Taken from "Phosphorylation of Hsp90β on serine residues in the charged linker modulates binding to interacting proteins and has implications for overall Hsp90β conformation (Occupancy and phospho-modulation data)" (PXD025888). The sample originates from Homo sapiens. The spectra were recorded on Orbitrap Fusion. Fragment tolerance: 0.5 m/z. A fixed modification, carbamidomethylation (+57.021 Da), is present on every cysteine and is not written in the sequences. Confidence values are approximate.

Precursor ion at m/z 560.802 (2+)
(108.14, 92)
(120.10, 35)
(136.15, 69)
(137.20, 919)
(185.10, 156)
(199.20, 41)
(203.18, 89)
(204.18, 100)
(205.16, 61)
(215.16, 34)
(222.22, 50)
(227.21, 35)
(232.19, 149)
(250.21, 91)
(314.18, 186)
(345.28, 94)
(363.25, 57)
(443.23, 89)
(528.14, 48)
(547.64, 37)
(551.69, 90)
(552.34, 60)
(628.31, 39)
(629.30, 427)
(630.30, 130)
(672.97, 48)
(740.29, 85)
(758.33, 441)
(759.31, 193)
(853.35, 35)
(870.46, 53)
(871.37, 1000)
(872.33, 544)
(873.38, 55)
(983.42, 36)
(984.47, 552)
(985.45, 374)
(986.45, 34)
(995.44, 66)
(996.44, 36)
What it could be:
* K[Label:13C(6)15N(2)]LLEGEEER[Label:13C(6)15N(4)]: 99%
Modifications: a heavy SILAC label on K1 and a heavy SILAC label on R9
Molecular formula: C34[13C]12H79N7[15N]6O18
Calculated monoisotopic mass: 1119.5891 Da
Matched intensity: 70%
Bond coverage: 7 of 8
Neutral mass: 1119.589 Da
Annotation:
(108.14, 92) (unassigned)
(120.10, 35) (unassigned)
(136.15, 69) (unassigned)
(137.20, 919) (unassigned)
(185.10, 156) (y1)
(199.20, 41) (unassigned)
(203.18, 89) (unassigned)
(204.18, 100) (unassigned)
(205.16, 61) (unassigned)
(215.16, 34) (unassigned)
(222.22, 50) (a2)
(227.21, 35) (unassigned)
(232.19, 149) (b2-H2O)
(250.21, 91) (b2)
(314.18, 186) (y2)
(345.28, 94) (b3-H2O)
(363.25, 57) (b3)
(443.23, 89) (y3)
(528.14, 48) (unassigned)
(547.64, 37) (unassigned)
(551.69, 90) (parent-H2O 2+)
(552.34, 60) (unassigned)
(628.31, 39) (unassigned)
(629.30, 427) (y5)
(630.30, 130) (y5 13C)
(672.97, 48) (unassigned)
(740.29, 85) (y6-H2O)
(758.33, 441) (y6)
(759.31, 193) (y6 13C)
(853.35, 35) (y7-H2O)
(870.46, 53) (unassigned)
(871.37, 1000) (y7)
(872.33, 544) (y7 13C)
(873.38, 55) (unassigned)
(983.42, 36) (unassigned)
(984.47, 552) (y8)
(985.45, 374) (y8 13C)
(986.45, 34) (unassigned)
(995.44, 66) (unassigned)
(996.44, 36) (unassigned)